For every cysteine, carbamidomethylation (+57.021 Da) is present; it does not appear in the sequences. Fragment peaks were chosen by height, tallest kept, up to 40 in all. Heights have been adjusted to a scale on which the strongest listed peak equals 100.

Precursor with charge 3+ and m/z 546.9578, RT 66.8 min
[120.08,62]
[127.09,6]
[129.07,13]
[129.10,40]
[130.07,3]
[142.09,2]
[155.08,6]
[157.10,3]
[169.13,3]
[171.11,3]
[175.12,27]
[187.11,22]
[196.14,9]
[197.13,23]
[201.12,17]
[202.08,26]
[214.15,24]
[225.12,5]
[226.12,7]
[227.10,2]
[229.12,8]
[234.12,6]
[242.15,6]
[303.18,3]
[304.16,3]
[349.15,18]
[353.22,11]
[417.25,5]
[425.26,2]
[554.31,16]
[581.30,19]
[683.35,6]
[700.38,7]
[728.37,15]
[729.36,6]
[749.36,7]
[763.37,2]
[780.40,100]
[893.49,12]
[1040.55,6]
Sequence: QIGVSNFLPEHLER - firm
Monoisotopic mass: 1637.8526 Da
Intensity explained: 76%
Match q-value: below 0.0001
Precursor neutral mass: 1637.852 Da
Residues whose order the peaks leave open: Q1-I2, G3-N6
Labelled peaks:
120.08  imm F
129.10  internal GV-CO
157.10  internal GV
171.11  internal IG
175.12  y1
187.11  internal VS
202.08  internal SN
214.15  a2
225.12  b2-NH3
227.10  internal PE
242.15  b2
304.16  y2
349.15  internal SNF
417.25  y3
554.31  y4
581.30  b6-H2O
683.35  y5
728.37  b7-H2O
729.36  b7-NH3
763.37  y6-NH3
780.40  y6
893.49  y7
1040.55  y8

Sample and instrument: Biological source: Microbacterium sp. The sample: strain: HG3. Protease: trypsin. Instrument | Q Exactive HF.